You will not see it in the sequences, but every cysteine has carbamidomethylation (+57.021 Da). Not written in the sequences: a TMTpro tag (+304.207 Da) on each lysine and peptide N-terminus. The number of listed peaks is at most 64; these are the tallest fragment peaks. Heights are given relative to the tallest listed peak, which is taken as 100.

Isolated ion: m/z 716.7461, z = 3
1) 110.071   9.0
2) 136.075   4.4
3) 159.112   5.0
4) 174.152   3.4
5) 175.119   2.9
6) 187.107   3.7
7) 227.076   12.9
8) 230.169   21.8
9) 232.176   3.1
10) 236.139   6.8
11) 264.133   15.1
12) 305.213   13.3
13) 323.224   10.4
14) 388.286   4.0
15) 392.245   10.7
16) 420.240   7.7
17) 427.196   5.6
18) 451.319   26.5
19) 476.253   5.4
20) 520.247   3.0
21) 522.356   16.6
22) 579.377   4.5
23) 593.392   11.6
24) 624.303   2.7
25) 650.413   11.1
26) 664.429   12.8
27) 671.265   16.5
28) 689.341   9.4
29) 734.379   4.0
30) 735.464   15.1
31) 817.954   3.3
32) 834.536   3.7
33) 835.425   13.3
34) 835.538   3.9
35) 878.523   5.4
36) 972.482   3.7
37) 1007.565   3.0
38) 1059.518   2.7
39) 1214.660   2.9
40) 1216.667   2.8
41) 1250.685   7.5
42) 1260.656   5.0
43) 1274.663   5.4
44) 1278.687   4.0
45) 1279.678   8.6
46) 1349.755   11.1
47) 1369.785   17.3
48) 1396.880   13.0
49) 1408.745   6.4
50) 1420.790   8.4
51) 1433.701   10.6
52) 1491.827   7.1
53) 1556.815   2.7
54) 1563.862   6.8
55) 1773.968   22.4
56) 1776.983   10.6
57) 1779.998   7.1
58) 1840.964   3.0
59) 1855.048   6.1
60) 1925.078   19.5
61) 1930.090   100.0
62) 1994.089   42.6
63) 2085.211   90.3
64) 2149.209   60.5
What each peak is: 451.319 -> y1 +K | 522.356 -> y2 +A | 593.392 -> y3 +A | 664.429 -> y4 +A | 735.464 -> y5 +A | 834.536 -> y6 +V | 420.240 -> b1 +D | 689.341 -> b4-CH4SO | 1250.685 -> b6-CH4SO | 1349.755 -> b7-CH4SO | 1420.790 -> b8-CH4SO | 734.379 -> b8-NH3²⁺ | 1491.827 -> b9-CH4SO | 392.245 -> a1 | 305.213 -> intact tag | 835.538 -> y6 iso1
Suggested sequence: DM[Oxidation]ADKEVAAAAK, probability 90%
PTMs: oxidation on M2 | Molecular formula: C74[13C]21H161N17[15N]6O29S | Calculated mass: 2147.2078 Da | Error: +4.0 ppm | Matched intensity: 21% | Cleavages seen: 7 of 11 | Precursor neutral mass: 2147.216 Da | Stretches of unproven order: M2-E6

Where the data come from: The protease used was trypsin. The peptides were measured on Orbitrap Exploris 480. Fragment m/z values are singly charged equivalents where a charge could be assigned, and as recorded otherwise.